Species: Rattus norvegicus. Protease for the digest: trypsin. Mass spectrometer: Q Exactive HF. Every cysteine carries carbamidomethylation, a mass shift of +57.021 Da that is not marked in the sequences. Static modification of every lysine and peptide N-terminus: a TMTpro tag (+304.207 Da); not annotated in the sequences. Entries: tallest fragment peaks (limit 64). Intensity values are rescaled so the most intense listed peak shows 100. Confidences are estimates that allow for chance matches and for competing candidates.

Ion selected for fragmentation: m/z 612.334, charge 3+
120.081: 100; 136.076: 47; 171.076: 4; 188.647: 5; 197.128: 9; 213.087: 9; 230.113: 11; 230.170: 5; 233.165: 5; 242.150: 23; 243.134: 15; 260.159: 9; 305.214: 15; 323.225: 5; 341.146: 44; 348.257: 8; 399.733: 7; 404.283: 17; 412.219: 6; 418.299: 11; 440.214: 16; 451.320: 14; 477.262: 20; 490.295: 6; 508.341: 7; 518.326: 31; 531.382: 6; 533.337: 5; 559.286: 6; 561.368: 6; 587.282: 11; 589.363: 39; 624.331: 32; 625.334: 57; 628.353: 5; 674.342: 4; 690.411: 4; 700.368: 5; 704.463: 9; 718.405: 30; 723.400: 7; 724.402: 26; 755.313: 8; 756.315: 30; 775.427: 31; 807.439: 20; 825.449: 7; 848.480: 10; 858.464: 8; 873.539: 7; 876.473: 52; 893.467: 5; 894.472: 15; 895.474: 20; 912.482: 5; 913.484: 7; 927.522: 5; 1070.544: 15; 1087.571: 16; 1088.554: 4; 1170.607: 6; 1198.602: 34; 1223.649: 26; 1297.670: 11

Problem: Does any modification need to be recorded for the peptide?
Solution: Modifications to report: none.

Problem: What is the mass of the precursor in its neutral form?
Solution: From (m/z − 1.00728) × 3 we get 1833.980 Da.

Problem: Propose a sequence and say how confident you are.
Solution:
1) VNAEGTPDQVFLQL	very strong, 99%

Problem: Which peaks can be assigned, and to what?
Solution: 120.081 -> immonium F | 242.150 -> y2-H2O | 243.134 -> y2-NH3 | 260.159 -> y2 | 305.214 -> tag ion | 341.146 -> internal PDQ | 404.283 -> b1 | 440.214 -> internal PDQV | 518.326 -> b2 | 561.368 -> a3 | 587.282 -> internal PDQVF | 589.363 -> b3 | 690.411 -> a4 | 700.368 -> internal PDQVFL | 718.405 -> b4 | 775.427 -> b5 | 848.480 -> a6 | 858.464 -> b6-H2O | 876.473 -> b6 | 1070.544 -> b8-H2O | 1088.554 -> b8 | 1198.602 -> b9-H2O | 1297.670 -> b10-H2O

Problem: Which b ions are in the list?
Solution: b1, b2, b3, b4, b5, b6 and b8.

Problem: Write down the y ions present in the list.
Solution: y2.

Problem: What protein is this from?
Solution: Adenylate kinase 5 (Ak5, A0A8I6GL77), residues 597 to 610.

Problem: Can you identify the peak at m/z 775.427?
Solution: m/z 775.427 is labelled b5, which refers to the first 5 residues (VNAEG), charge 1+.